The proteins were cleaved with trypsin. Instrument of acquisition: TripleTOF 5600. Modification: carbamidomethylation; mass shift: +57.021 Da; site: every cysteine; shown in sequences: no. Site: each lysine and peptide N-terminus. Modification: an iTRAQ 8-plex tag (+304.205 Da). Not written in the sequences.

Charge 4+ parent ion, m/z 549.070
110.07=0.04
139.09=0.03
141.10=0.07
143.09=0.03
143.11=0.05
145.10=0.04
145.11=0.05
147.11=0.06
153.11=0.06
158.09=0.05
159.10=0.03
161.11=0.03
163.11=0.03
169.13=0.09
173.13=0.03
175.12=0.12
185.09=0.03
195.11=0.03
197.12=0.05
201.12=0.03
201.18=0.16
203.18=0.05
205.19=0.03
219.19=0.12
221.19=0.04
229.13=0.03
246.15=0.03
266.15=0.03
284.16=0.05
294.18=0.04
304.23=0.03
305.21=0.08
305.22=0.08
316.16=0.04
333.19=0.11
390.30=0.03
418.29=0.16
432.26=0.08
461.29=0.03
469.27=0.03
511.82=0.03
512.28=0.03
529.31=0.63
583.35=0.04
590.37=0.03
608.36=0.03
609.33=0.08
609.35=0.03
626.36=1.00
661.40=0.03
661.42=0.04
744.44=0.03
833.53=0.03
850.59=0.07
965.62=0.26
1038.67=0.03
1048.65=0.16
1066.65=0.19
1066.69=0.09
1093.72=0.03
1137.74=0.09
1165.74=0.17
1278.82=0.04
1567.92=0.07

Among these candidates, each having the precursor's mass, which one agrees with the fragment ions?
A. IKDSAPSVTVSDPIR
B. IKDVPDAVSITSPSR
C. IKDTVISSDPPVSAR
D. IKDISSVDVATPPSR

(C)
b and y ions with a match: 4 for A, 4 for B, 13 for C and 5 for D.

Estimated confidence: 0.99
What each peak is:
626.36 → y6
529.31 → y5
965.62 → b3
1066.65 → b4
1165.74 → b5
418.29 → b1
1048.65 → b4-H2O
175.12 → y1
333.19 → y3
1137.74 → a5
609.33 → y6-NH3
432.26 → y4
850.59 → b2
1567.92 → b9
158.09 → y1-NH3
284.16 → internal-PVS
316.16 → y3-NH3
294.18 → internal-PPV
1278.82 → b6
390.30 → a1
512.28 → y5-NH3
246.15 → y2
266.15 → internal-PVS-H2O
195.11 → internal-PP
201.12 → internal-TV
1038.67 → a4
173.13 → internal-TV-CO
229.13 → y2-NH3